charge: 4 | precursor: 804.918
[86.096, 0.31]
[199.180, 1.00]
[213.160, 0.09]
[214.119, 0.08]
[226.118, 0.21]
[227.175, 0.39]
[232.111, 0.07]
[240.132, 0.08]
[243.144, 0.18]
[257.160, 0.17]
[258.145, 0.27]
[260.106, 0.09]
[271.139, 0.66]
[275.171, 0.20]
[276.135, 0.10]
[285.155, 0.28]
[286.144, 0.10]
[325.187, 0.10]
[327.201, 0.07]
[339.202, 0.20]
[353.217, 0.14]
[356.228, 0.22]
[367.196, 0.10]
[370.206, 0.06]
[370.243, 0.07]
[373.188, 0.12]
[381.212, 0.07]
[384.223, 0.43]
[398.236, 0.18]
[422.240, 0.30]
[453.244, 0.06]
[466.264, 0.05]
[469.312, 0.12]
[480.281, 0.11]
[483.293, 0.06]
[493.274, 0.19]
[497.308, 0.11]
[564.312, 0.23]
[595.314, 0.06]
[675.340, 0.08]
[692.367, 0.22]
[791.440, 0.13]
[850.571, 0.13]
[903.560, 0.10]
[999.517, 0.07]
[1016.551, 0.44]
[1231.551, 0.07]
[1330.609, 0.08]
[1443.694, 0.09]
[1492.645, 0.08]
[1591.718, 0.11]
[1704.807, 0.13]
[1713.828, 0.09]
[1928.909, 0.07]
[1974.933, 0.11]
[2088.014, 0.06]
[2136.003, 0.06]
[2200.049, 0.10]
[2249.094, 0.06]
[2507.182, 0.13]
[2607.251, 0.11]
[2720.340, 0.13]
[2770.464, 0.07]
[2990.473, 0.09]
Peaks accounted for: y2 +QK (275.171) | y3 +F (422.240) | y4 +A (493.274) | y5 +A (564.312) | y6 +Q (692.367) | y7 +V (791.440) | y9 +PQ (1016.551) | y18 (2136.003) | y19 +L (2249.094) | y22 +VC(cam)V (2607.251) | y23 +L (2720.340) | y26 +GNV (2990.473) | b2 +LL (227.175) | b4 +GN (398.236) | b5 +V (497.308) | y2-H2O (257.160) | y2-NH3 (258.145) | y6-NH3 (675.340) | y9-NH3 (999.517) | b4-NH3 (381.212) | b5-NH3 (480.281) | a2 (199.180) | a4 (370.243) | a5 (469.312) | int VL (213.160) | int NV (214.119) | int PQ (226.118) | int VC(cam)-CO (232.111) | int VC(cam) (260.106) | int GNV (271.139) | int FQ (276.135) | int LGN (285.155) | int PQV (325.187) | int NVL (327.201) | int VQAA (370.206) | int LVC(cam) (373.188) | int LGNV (384.223) | int PQVQ (453.244) | int PQVQAA (595.314) | immonium L/I (86.096)
Proposed sequence: LLGNVLVC(cam)VLAH(cam)HFGHDFNPQVQAAFQK (prob. 10%); else LLGNVLVC(cam)VLAHH(cam)FGHDFNPQVQAAFQK (prob. 10%); else LLGNVLVC(cam)VLAHHFGH(cam)DFNPQVQAAFQK (prob. 10%); else LLGNVLVC(cam)VLAHHFGHD(cam)FNPQVQAAFQK (prob. 10%)
The fragments leave the site open.
Precursor neutral mass: 3215.643 Da

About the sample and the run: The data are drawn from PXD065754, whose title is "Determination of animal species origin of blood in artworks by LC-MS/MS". Conditions of this sample: extract: tryptic peptide digest. Enzyme: trypsin. MS used: timsTOF HT.